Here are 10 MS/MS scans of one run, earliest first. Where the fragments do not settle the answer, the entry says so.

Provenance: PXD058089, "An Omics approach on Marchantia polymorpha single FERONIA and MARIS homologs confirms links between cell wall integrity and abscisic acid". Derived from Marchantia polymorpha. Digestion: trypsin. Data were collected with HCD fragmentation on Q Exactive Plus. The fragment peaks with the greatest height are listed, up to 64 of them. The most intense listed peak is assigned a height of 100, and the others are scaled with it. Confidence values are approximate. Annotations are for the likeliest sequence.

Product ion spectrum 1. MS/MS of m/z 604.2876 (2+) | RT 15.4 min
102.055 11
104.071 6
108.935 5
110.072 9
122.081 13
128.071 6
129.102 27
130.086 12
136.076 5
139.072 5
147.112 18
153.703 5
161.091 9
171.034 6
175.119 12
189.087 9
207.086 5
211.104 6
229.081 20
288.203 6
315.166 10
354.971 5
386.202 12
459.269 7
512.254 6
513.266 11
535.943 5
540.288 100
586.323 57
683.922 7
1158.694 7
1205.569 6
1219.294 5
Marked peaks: -
Likeliest peptide: no peptide assigned

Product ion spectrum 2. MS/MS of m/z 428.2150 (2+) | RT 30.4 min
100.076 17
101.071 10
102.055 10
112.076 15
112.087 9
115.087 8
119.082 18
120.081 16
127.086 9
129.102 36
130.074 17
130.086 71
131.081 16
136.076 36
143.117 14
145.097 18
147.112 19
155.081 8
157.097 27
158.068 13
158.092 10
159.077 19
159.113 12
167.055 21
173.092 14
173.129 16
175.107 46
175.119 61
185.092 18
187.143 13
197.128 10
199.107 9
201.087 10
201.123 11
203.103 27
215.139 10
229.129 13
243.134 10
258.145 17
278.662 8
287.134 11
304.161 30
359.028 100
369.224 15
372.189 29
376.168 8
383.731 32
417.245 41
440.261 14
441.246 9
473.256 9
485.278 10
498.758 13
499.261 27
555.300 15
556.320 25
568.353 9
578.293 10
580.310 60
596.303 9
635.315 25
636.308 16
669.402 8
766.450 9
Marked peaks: -
Likeliest peptide: unassigned

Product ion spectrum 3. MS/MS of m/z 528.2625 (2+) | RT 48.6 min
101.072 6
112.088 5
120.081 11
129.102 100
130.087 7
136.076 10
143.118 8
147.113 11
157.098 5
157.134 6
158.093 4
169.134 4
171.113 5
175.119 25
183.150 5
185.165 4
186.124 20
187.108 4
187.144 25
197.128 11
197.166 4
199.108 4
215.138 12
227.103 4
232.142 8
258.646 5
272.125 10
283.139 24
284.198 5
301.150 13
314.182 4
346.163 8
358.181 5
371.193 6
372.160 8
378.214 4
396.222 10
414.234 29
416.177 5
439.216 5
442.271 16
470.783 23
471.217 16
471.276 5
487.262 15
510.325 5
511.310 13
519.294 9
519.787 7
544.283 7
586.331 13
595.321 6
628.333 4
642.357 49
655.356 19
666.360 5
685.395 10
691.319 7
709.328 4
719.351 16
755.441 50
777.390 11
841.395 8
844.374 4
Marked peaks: -
Likeliest peptide: no confident match

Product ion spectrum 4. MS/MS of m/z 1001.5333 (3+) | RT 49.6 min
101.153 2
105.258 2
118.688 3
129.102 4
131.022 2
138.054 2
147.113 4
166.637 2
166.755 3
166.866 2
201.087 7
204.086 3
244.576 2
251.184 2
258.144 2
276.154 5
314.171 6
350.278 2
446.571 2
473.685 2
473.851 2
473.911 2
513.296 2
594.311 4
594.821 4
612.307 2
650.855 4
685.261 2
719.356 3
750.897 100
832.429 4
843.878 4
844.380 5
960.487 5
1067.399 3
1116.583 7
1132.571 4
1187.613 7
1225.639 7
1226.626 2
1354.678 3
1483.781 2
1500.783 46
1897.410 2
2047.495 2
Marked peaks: -
Likeliest peptide: no confident match

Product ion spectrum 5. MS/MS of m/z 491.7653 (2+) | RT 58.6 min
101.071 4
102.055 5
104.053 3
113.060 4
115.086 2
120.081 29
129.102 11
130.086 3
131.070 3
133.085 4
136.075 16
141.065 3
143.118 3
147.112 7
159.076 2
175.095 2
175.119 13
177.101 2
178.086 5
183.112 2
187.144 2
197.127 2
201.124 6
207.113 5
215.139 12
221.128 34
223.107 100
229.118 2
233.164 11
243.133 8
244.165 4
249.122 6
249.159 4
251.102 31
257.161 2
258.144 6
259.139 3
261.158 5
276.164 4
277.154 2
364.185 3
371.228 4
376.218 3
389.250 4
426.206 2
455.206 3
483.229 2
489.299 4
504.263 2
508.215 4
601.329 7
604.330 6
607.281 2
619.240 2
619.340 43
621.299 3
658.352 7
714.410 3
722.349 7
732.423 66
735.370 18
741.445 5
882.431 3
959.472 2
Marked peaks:
- 175.119: y1 +R
- 276.164: y2 +T
- 389.250: y3 +L
- 619.340: y5 +ET
- 732.423: y6 +L
- 251.102: b2 +SY
- 364.185: b3 +L
- 259.139: y2-NH3
- 601.329: y5-H2O
- 714.410: y6-H2O
- 223.107: a2
- 187.144: internal-TL-CO
- 197.127: internal-TL-H2O
- 215.139: internal-TL
- 243.133: internal-LE
- 249.159: internal-YL-CO
- 277.154: internal-YL
- 102.055: imm(E)
- 136.075: imm(Y)
Likeliest peptide: SYLETLTR, 70%
Probably mixed in: TFMDLTQK, charge 2, m/z 492.25; its peaks: y1 147.112, b2 249.122, y3 376.218, y4 489.299, y5 604.330, y6 735.370, y7 882.431

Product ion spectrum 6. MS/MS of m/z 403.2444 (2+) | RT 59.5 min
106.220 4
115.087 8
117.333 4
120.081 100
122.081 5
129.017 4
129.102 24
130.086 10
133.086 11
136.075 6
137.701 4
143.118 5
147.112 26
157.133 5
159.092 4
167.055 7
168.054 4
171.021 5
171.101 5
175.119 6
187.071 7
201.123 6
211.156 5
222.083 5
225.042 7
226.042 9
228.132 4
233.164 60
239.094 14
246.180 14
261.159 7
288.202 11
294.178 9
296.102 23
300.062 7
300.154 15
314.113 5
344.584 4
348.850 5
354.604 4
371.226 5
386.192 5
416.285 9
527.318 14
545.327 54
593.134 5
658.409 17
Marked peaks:
- 147.112: y1 +K
- 246.180: y2 +V
- 416.285: y4 +GL
- 545.327: y5 +E
- 658.409: y6 +I
- 261.159: b2 +FI
- 129.102: y1-H2O
- 130.086: y1-NH3
- 527.318: y5-H2O
- 233.164: a2
- 187.071: internal-EG
- 300.154: internal-IEG
- 120.081: imm(F)
Likeliest peptide: FIEGLVK, 90%
Order not fixed by the main ion series: G4-L5

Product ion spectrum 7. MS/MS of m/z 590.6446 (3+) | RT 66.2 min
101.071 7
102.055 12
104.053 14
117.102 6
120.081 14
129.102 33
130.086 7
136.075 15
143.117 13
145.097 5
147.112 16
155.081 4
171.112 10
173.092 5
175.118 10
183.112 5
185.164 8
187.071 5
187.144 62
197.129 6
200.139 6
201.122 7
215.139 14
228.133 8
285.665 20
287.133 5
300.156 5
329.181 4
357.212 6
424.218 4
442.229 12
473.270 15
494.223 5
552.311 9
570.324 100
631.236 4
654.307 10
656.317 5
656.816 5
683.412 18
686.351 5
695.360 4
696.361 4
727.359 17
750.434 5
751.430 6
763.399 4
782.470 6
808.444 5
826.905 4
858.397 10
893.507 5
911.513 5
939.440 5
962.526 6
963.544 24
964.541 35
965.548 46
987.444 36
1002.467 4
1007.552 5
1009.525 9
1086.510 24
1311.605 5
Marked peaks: -
Likeliest peptide: none found

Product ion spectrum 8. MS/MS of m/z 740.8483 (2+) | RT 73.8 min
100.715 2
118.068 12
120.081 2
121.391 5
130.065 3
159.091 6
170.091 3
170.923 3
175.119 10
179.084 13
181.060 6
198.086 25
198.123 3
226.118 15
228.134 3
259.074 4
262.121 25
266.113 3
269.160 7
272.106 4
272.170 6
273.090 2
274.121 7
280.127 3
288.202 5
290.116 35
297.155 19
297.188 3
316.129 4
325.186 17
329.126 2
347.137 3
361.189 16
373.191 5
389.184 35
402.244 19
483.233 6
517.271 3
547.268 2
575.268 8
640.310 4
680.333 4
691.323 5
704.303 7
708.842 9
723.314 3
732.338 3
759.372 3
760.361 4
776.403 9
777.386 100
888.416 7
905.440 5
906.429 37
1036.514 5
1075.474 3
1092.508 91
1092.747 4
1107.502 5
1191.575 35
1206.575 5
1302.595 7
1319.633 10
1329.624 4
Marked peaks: -
Likeliest peptide: no confident match

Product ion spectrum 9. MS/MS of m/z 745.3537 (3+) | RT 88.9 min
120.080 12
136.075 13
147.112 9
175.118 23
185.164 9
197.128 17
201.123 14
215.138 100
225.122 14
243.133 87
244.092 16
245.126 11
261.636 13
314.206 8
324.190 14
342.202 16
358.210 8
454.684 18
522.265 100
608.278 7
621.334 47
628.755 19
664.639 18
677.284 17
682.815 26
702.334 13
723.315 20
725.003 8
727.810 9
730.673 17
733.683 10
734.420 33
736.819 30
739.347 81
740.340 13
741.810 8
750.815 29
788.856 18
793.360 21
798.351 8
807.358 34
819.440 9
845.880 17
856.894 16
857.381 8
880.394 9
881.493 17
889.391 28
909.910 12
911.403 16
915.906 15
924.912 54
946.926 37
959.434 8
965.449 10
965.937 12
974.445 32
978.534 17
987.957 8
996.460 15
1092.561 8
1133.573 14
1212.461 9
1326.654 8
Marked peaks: -
Likeliest peptide: no reliable match

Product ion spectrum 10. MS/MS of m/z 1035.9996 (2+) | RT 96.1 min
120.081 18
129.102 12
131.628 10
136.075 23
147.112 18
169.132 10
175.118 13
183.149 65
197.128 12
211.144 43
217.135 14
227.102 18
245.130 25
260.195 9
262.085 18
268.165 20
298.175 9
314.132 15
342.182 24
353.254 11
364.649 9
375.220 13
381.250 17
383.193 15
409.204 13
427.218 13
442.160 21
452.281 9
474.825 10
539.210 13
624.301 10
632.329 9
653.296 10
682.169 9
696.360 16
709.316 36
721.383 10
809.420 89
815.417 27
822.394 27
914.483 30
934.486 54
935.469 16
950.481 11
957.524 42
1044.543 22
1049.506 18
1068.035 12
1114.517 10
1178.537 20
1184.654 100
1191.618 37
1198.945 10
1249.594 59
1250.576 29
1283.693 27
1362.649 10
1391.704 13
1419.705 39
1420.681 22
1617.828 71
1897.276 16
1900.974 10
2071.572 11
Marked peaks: -
Likeliest peptide: unassigned